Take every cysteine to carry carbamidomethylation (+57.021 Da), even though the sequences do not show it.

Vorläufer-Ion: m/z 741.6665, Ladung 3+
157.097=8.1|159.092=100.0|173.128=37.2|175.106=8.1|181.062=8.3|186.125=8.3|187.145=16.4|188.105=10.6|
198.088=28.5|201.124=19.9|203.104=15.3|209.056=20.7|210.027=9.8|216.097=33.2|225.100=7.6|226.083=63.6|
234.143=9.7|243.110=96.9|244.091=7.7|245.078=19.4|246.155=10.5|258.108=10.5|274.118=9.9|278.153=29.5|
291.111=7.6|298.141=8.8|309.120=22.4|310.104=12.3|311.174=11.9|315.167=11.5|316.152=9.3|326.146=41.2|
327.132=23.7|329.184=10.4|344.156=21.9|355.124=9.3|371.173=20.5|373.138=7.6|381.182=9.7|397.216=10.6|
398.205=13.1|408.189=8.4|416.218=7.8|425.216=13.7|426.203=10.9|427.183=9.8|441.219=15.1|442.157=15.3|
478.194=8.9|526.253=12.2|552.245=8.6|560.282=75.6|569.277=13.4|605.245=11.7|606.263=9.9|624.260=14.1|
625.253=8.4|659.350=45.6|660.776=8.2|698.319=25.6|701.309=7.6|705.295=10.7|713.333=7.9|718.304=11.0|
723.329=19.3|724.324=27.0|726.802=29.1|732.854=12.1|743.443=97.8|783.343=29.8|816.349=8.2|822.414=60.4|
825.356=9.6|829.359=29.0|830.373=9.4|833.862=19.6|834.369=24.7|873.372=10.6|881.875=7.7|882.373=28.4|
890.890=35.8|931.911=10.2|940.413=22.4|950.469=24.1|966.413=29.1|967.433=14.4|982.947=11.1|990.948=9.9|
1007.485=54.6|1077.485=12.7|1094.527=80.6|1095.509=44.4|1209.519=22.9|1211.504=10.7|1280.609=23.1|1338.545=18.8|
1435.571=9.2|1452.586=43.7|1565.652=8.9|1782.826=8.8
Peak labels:
278.15 → y2 +MK
441.22 → y3 +Y
569.28 → y4 +Q
698.32 → y5 +E
829.36 → y6 +M
966.41 → y7 +H
1209.52 → y9 +NE
605.25 → y9 2+
1338.55 → y10 +E
1452.59 → y11 +N
726.80 → y11 2+
1565.65 → y12 +L
783.34 → y12 2+
833.86 → y13 2+ +T
890.89 → y14 2+ +N
940.41 → y15 2+ +V
990.95 → y16 2+ +T
243.11 → b2 +NQ
344.16 → b3 +T
552.25 → y4-NH3
660.78 → y10-H2O 2+
1435.57 → y11-NH3
825.36 → y13-NH3 2+
881.88 → y14-H2O 2+
882.37 → y14-NH3 2+
931.91 → y15-NH3 2+
225.10 → b2-H2O
226.08 → b2-NH3
326.15 → b3-H2O
327.13 → b3-NH3
425.22 → b4-H2O
426.20 → b4-NH3
311.17 → internal QTV-H2O
315.17 → internal TVN
329.18 → internal QTV
355.12 → internal ENE-H2O
373.14 → internal ENE
834.37 → y13 2+ iso1
Likeliest peptide: NQTVNTLNENEHMEQYMK
Estimated confidence: 99%
Calculated monoisotopic mass: 2221.9732 Da; Precursor error: +2.0 ppm; Intensity explained: 39%; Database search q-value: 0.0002; Order not fixed by the main ion series: N1-Q2, N10-E11, M17-K18

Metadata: Conditions of this sample: organism: Plasmodium falciparum; strain: NF54; extract: streptavidin pull-down of biotinylated proteins; method: nanoLC-MS/MS Orbitrap Exploris 480 DDA positive mode. The sample was digested using trypsin. Method used for fragmentation: HCD.